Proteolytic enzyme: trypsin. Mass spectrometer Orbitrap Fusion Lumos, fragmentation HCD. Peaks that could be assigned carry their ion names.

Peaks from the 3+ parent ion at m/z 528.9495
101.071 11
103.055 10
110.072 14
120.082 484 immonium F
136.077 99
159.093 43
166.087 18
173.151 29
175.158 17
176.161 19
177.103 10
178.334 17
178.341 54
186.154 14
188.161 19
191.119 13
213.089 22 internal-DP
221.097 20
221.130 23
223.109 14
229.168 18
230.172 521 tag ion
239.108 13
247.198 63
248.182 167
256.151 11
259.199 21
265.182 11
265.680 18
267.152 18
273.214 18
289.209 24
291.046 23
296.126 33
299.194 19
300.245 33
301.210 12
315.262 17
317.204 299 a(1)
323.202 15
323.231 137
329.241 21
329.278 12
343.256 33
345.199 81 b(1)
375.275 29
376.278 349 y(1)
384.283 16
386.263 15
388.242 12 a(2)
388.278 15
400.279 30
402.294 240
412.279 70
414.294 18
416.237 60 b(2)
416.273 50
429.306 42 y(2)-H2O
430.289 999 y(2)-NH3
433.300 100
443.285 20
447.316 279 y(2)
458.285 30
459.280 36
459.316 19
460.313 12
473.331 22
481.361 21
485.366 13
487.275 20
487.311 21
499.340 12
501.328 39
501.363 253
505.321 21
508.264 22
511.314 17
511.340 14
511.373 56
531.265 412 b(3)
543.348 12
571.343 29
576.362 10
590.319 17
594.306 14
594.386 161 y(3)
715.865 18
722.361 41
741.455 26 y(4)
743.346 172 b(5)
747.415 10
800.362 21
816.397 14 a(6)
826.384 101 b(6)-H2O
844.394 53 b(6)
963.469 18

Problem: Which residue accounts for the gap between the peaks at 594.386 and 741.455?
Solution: Gap of 147.069 observed, consistent with residue mass 147.068 for phenylalanine (F).

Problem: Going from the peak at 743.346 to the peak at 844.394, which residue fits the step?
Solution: The separation is 101.048, consistent with threonine (T) at residue mass 101.048.

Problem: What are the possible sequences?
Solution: [+229.1629]-DADPDTFFAK[+229.1629] (99%)

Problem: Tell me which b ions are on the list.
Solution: b1, b2, b3, b5 and b6.

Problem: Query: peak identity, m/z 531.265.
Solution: The peak at m/z 531.265 comes from b(3), that is, the first 3 residues (DAD), charge 1+.

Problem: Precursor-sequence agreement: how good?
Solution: The computed m/z is 528.9485; the error is therefore +1.9 ppm.